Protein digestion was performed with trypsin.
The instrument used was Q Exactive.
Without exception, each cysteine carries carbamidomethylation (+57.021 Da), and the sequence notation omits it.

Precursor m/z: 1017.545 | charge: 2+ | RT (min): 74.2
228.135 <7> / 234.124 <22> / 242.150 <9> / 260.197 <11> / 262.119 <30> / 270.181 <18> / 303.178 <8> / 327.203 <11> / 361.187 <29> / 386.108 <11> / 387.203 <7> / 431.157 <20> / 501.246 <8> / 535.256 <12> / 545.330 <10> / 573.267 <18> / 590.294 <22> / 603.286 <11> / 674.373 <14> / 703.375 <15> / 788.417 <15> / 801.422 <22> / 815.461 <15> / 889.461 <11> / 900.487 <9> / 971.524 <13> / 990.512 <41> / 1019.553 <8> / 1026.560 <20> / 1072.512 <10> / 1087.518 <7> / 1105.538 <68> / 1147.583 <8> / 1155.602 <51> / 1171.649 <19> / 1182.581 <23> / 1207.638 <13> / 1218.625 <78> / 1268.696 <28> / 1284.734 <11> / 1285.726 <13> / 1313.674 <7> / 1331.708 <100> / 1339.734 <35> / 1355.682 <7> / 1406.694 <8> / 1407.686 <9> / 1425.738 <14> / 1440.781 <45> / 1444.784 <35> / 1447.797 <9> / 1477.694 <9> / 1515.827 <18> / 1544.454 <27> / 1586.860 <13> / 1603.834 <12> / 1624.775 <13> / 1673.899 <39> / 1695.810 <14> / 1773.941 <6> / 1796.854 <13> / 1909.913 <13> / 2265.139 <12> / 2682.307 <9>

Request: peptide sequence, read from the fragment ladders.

Given a precursor m/z of 1017.545 and a charge of 2+, the neutral mass equals 2033.075 Da.

y series, reading in from the C-terminus, initial value water plus a proton (19.018):
y2 260.197: +241.179 = a mass that would fit K + L/I
y? 545.330: +285.133 = a mass that would fit E + R, or V + W
y? 674.373: +129.043 = E
y? 788.417: +114.044 = N
y? 889.461: +101.044 = T
y? 990.512: +101.051 = T
y? 1105.538: +115.026 = D
y? 1218.625: +113.087 = L/I
y? 1331.708: +113.083 = L/I
y? 1444.784: +113.076 = L/I
y? 1515.827: +71.043 = A
y? 1586.860: +71.033 = A
y? 1673.899: +87.039 = S
From the end of the y ladder to the whole peptide (MH+): 360.18 = a gap of unknown composition

Stepping through the b ions from the N-terminus, beginning from a proton (1.007):
b2 262.119: +261.112 = a mass that would fit F + N
b3 361.187: +99.068 = V
b? 590.294: +229.107 = a mass that would fit Q + T
b? 703.375: +113.081 = L/I

Partial sequence: <261.112>VSAALLLDTTNE<285.133><241.179>. Each L may be isoleucine.

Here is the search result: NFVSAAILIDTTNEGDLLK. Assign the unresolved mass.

Gap 261.112 -> NF (261.111)
Gap 285.133 -> GDL (285.132)
Gap 241.179 -> LK (241.179)
Calculated mass 2033.068 Da; observed 2033.075 Da.

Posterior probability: 0.99
Marked peaks: 260.197 [y2]; 545.330 [y5]; 674.373 [y6]; 788.417 [y7]; 889.461 [y8]; 990.512 [y9]; 1105.538 [y10]; 1218.625 [y11]; 1331.708 [y12]; 1444.784 [y13]; 1515.827 [y14]; 1586.860 [y15]; 1673.899 [y16]; 262.119 [b2]; 361.187 [b3]; 590.294 [b6]; 703.375 [b7]; 1087.518 [y10-H2O]; 501.246 [b5-H2O]; 573.267 [b6-NH3]; 1026.560 [b10-H2O]; 234.124 [a2]